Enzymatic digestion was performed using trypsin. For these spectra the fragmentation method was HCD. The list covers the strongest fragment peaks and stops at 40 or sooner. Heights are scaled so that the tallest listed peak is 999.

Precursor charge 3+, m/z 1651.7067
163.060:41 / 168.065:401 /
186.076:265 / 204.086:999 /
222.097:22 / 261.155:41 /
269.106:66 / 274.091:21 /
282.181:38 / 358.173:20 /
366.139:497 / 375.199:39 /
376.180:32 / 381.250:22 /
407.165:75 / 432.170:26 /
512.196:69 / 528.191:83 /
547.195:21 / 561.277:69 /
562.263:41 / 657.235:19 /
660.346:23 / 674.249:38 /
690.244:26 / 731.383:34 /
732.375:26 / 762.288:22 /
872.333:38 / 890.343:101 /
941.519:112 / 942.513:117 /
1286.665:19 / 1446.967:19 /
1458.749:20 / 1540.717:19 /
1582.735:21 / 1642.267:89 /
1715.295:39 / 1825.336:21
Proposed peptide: MHYDQSQPPYYNVTAMNVPIAVWNGGK, glycosylated (about 1873 Da of glycan, composition uncertain) (strong)
Measured neutral mass: 4952.098 Da
Fragment annotation: 204.086: HexNAc oxonium | 366.139: HexHexNAc oxonium | 168.065: HexNAc-2H2O oxonium | 186.076: HexNAc-H2O oxonium | 941.519: y9 | 890.343: b7 | 1642.267: Y1^2+ | 528.191: Hex2HexNAc oxonium | 561.277: y5 | 269.106: b2 | 261.155: y3 | 375.199: y4 | 282.181: internal PIA | 872.333: b7-18 | 731.383: y7 | 432.170: b3 | 660.346: y6 | 762.288: b6 | 381.250: internal VPIA | 274.091: NeuAc-H2O oxonium | 547.195: b4 | 358.173: y4-17 | 657.235: HexHexNAcNeuAc oxonium | 1540.717: Y0^2+